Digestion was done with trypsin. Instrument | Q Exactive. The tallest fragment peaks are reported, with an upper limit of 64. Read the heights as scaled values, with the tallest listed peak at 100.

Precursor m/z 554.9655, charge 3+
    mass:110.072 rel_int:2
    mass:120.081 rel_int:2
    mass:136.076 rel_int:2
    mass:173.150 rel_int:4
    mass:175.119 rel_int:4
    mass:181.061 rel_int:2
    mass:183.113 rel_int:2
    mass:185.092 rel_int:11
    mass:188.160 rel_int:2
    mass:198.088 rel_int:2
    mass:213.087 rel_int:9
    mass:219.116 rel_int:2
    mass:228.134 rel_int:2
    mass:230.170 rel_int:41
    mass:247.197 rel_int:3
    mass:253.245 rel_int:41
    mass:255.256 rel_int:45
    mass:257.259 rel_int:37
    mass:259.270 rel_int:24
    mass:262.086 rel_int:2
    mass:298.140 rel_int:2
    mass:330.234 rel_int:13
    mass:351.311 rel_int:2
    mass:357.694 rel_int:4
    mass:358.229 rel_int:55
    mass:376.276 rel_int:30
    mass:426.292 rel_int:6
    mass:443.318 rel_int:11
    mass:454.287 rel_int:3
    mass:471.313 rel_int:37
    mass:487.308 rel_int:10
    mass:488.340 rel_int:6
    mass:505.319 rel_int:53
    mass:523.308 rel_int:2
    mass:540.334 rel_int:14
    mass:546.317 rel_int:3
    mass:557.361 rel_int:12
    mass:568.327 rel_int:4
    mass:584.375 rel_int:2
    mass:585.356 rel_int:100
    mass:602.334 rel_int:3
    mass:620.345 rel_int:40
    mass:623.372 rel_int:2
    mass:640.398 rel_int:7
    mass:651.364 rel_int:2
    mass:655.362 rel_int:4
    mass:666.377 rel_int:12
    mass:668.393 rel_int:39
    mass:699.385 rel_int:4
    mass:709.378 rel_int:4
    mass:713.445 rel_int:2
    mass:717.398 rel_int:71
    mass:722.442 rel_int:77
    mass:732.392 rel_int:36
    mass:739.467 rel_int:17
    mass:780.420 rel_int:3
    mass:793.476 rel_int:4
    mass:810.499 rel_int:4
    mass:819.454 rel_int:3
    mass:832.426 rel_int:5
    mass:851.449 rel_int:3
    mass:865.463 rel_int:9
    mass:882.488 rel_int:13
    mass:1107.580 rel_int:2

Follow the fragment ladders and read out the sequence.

Neutral mass 1661.875 Da (precursor m/z 554.9655, 3+).

The y-ion series, read from the C-terminus, with a start of 19.018 (water plus a proton):
y1 376.276: +357.258 = K(+229.16)
y2 505.319: +129.043 = E
y3 620.345: +115.026 = D
y4 717.398: +97.053 = P
y5 832.426: +115.028 = D
Interval from the last y ion to the full peptide (MH+): 830.46 = an unresolved gap

The b ions, taken from the N-terminus, build up from a proton (1.007):
b1 358.229: +357.222 = Q with the terminal +229.16
b2 471.313: +113.084 = L/I
b3 585.356: +114.043 = N
b4 732.392: +147.036 = M(+15.99)

The complement of y 832.426 lies 99.07 from b 732.392: V

Answer: the peptide is (tmt)-QLNM(ox)VDPDEK(tmt), with calculated mass 1661.870 Da. The masses do not tell L from I, so that choice is not read from the ladders.

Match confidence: secure
Ion assignments: 585.356: b3 | 717.398: y4 | 358.229: b1 | 505.319: y2 | 230.170: intact tag | 620.345: y3 | 668.393: b4-CH4SO | 471.313: b2 | 732.392: b4 | 376.276: y1 | 882.488: b6-CH4SO | 330.234: a1 | 557.361: a3 | 443.318: a2 | 185.092: internal DP-CO | 487.308: y2-H2O | 213.087: internal DP | 832.426: y5 | 699.385: y4-H2O | 568.327: b3-NH3 | 602.334: y3-H2O | 454.287: b2-NH3 | 228.134: internal LN | 262.086: internal NM(ox)